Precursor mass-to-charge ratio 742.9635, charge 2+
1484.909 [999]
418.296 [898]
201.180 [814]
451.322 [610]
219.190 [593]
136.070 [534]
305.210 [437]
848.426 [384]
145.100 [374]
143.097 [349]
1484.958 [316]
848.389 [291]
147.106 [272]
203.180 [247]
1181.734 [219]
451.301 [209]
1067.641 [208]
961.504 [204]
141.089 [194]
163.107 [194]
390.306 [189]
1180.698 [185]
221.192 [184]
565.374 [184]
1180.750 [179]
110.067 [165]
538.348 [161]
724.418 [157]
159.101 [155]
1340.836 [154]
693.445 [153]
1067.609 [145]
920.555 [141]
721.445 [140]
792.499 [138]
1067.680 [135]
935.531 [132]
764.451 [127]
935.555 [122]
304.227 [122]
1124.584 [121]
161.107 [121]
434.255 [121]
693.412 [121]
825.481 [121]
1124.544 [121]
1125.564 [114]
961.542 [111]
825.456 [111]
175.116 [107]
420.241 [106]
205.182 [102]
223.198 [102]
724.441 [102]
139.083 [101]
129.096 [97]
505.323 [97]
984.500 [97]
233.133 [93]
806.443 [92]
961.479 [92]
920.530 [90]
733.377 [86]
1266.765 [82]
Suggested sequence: (itraq8)-IFGAAGGGVK(itraq8) (0.99)
Mods: an iTRAQ 8-plex tag on the N-terminus and an iTRAQ 8-plex tag on K10
Formula: C54[13C]14H113N17[15N]2O17
Theoretical neutral mass: 1483.8972 Da
Precursor error: +10.2 ppm
Bonds covered: 6 of 9
Organism: Arachis hypogaea
Neutral mass: 1483.912 Da
Annotated peaks: 451.322 is y1; 721.445 is y5; 792.499 is y6; 920.555 is y8; 1067.609 is y9; 418.296 is b1; 565.374 is b2; 693.412 is b4; 764.451 is b5; 935.531 is b8; 390.306 is a1; 1484.909 is precursor

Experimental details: The sample was sourced from Arachis hypogaea. Recorded for this sample: run type: fraction series; material: shell; extract: high-pH reversed-phase peptide fraction; itraq channels: mixed treatment conditions. The digesting enzyme was trypsin. What were the spectra measured on? TripleTOF 5600.